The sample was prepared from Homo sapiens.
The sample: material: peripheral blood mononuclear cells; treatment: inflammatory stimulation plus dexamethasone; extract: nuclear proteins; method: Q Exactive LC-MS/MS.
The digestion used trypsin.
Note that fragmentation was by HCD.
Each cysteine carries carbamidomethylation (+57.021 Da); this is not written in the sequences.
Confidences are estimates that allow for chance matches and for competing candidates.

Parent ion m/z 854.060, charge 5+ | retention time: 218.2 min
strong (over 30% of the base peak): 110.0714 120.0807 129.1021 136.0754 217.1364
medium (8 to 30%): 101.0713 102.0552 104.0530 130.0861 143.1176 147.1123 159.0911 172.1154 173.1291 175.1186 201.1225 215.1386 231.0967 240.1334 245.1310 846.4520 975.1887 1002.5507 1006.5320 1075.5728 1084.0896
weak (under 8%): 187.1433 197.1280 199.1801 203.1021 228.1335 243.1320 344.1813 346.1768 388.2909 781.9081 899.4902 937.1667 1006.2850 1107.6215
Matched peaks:
129.1021	y1-H2O
217.1364	a2
120.0807	immonium F
136.0754	immonium Y
110.0714	immonium H
104.0530	immonium M
245.1310	b2
231.0967	int(TE)
147.1123	y1
102.0552	immonium E
215.1386	int(LT)
130.0861	y1-NH3
1084.0896	y18^2
201.1225	int(SI)
1075.5728	y18-NH3^2
1002.5507	y17^2
173.1291	int(SI-CO)
781.9081	y13^2
388.2909	y3
243.1320	int(EL)
1107.6215	y9
346.1768	b3
344.1813	int(LTE)
197.1280	int(LT-H2O)
187.1433	int(LT-CO)
937.1667	y23^3
203.1021	int(TE-CO)
Likeliest peptide: MLTELEKALN(deam)SIIDVYHKYSLIKGNFHAVYRDDLKK 60%; MLTELEKALNSIIDVYHKYSLIKGNFHAVYRDDLKK isolated at M+1 25%; other 15%
The 1 Da shift has two readings: isotope or deamidation.
Observed mass: 4265.264 Da